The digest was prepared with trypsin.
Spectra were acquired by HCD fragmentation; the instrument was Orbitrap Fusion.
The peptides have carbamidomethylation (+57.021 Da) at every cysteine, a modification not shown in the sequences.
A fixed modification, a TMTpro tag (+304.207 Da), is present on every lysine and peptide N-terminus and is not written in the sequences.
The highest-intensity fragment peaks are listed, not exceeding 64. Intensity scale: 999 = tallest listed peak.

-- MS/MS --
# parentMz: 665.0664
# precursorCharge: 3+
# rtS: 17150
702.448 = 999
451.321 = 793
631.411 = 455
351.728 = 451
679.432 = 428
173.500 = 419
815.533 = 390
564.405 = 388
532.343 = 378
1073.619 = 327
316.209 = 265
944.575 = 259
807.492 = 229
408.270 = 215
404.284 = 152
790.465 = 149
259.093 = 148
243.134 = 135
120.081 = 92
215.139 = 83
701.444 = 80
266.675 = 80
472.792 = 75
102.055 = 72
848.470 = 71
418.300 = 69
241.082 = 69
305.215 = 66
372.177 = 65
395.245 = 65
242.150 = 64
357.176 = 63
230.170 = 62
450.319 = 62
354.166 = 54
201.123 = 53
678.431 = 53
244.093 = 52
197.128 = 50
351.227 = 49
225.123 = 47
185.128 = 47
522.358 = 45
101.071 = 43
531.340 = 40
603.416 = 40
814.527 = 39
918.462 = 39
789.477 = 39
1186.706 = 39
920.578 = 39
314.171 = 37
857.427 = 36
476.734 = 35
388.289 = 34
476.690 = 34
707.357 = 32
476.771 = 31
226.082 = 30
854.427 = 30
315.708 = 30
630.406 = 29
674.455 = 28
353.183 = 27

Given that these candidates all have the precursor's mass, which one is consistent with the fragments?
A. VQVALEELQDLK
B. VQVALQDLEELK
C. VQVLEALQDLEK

Candidate A.

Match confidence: almost certain, 99%
Assigned peaks:
y1: 451.321
y2: 564.405
y3: 679.432
y4: 807.492
y5: 920.578
b1: 404.284
b2: 532.343
b3: 631.411
b4: 702.448
b5: 815.533
b6: 944.575
b7: 1073.619
b8: 1186.706
y4-H2O: 789.477
y4-NH3: 790.465
y4-H2O²⁺: 395.245
a3: 603.416
a4: 674.455
internal-AL: 185.128
internal-LE-CO: 215.139
internal-LE-H2O: 225.123
internal-EE-H2O: 241.082
internal-LQ: 242.150
internal-LE: 243.134
internal-QD: 244.093
internal-EE: 259.093
internal-ALE: 314.171
internal-LEE-H2O: 354.166
internal-LQD: 357.176
internal-LEE: 372.177
immonium Q: 101.071
immonium E: 102.055
whole tag: 305.215